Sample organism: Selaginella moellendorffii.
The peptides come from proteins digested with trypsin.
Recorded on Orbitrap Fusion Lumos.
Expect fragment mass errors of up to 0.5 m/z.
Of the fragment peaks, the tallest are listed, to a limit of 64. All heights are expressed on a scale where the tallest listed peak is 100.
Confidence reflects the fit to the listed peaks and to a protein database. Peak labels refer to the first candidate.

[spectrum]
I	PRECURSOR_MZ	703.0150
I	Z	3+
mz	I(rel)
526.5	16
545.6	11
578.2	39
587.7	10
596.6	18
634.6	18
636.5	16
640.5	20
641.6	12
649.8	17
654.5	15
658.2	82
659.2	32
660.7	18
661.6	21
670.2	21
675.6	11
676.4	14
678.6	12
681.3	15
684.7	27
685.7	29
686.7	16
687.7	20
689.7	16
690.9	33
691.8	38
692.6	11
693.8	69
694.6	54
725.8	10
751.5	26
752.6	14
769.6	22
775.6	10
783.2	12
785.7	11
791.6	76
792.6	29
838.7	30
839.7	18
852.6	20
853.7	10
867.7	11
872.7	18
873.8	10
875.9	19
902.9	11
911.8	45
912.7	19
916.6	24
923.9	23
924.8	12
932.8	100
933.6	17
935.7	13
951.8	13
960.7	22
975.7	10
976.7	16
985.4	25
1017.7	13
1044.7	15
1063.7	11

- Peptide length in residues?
  Its length is 18 residues.

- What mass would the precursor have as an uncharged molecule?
  2106.023 Da, where the mass equals 3 times (m/z − 1.00728).

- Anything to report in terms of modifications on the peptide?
  None.

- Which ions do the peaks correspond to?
  526.5 y5+; 640.5 y6+; 769.6 y7+; 916.6 y8+; 1044.7 y9+; 935.7 b8+; 1063.7 b9+; 596.6 b10++; 670.2 b11++; 791.6 b13++; 875.9 b15++; 932.8 b16++; 751.5 y7-H2O+

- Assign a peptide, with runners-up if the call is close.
  KTPNSYMLQQFENPANPK [0.98]